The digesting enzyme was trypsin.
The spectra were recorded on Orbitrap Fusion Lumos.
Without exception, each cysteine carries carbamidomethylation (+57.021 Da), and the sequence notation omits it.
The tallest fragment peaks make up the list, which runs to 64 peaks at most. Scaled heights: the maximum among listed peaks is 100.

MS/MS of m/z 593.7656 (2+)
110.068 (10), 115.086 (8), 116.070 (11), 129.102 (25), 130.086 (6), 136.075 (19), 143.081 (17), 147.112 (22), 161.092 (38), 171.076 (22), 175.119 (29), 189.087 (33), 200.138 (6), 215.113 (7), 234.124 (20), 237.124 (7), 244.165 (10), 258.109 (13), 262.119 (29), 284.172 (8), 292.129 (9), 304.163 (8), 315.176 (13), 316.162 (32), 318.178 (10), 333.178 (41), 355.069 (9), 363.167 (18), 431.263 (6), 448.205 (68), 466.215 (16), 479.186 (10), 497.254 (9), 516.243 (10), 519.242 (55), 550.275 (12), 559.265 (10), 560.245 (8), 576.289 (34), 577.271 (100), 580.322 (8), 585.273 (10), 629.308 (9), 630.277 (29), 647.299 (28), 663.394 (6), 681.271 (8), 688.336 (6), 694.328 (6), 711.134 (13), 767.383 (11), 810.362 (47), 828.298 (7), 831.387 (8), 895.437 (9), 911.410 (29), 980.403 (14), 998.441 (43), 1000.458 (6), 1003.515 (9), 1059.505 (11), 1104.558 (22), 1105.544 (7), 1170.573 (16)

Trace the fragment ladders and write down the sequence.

Precursor: m/z 593.7656; charge: 2+; neutral mass: 1185.517 Da.

y series, C-terminal residue first, counted from water plus a proton (19.018):
y1 147.112: +128.094 = K
y(n) 333.178: +186.066 = a gap that may be W, or A + D, or E + G (this step gives no order)
y(n) 448.205: +115.027 = a gap consistent with D
y(n) 519.242: +71.037 = A
y(n) 647.299: +128.057 = Q
y(n) 810.362: +163.063 = Y
y(n) 911.410: +101.048 = T
y(n) 998.441: +87.031 = S
From the final y ion to the full peptide (MH+): 188.08 = a gap that may be S + T (this step gives no order)

The steps fix (188.08 Da)STYQA(115.027 Da)(186.066 Da)K, where a mass stands for residues that they leave open.

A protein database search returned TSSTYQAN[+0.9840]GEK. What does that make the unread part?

TS accounts for the 188.08 gap (calc. 188.080).
N[+0.9840] accounts for the 115.027 gap (calc. 115.027).
GE accounts for the 186.066 gap (calc. 186.064).
The peptide's calculated mass is 1185.515 Da.

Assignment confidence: confident
What each peak is: 147.11 [y1], 333.18 [y3], 448.21 [y4], 519.24 [y5], 647.30 [y6], 810.36 [y7], 911.41 [y8], 998.44 [y9], 189.09 [b2], 129.10 [y1-H2O], 130.09 [y1-NH3], 630.28 [y6-NH3], 171.08 [b2-H2O], 258.11 [b3-H2O], 161.09 [a2], 292.13 [int YQ], 363.17 [int YQA], 136.08 [Y immonium]